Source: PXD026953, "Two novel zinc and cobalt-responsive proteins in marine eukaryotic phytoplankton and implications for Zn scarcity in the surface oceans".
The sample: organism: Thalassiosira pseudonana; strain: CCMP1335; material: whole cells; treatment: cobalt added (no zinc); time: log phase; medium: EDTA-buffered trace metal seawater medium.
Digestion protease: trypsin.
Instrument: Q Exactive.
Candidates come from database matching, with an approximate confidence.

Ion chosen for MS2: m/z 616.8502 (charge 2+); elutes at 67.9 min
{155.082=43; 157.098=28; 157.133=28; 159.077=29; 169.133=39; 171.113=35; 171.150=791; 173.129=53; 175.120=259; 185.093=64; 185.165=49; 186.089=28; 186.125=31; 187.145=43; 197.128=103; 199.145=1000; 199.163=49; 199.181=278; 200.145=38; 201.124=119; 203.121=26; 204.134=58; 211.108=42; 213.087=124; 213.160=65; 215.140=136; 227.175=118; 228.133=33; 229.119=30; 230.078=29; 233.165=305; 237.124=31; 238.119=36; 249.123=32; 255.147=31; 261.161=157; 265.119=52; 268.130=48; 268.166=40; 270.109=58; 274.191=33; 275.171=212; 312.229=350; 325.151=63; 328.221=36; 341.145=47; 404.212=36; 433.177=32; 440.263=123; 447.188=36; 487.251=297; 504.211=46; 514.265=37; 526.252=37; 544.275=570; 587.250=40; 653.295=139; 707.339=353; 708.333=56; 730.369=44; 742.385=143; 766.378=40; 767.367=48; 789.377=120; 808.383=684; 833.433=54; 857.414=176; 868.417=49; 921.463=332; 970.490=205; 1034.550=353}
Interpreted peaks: {"155.082": "internal-GP", "171.150": "a2", "185.093": "internal-PD-CO", "185.165": "internal-VL-CO", "186.125": "y2-H2O", "187.145": "internal-IT-CO", "197.128": "internal-IT-H2O", "199.145": "b2", "199.181": "internal-LI-CO", "200.145": "b2 13C", "204.134": "y2", "213.087": "internal-PD", "213.160": "internal-VL", "215.140": "internal-IT", "227.175": "internal-LI", "237.124": "internal-TY-CO", "265.119": "internal-TY", "270.109": "internal-GPD", "275.171": "y3", "312.229": "b3", "328.221": "internal-LIT", "341.145": "internal-GPDA", "487.251": "y5", "544.275": "y6", "707.339": "y7", "808.383": "y8", "921.463": "y9", "1034.550": "y10"}
Rank 1: VVLITYGPDAGK (99%)
Modifications: none | Molecular formula: C57H93N13O17 | Explained intensity: 68% | Cleavages seen: 8 of 11 | From protein: RL14, ribosomal protein 14 60S large ribosomal subunit (RL14, B8BUA7) | Neutral mass: 1231.686 Da | Stretches of unproven order: P8-D9, G11-K12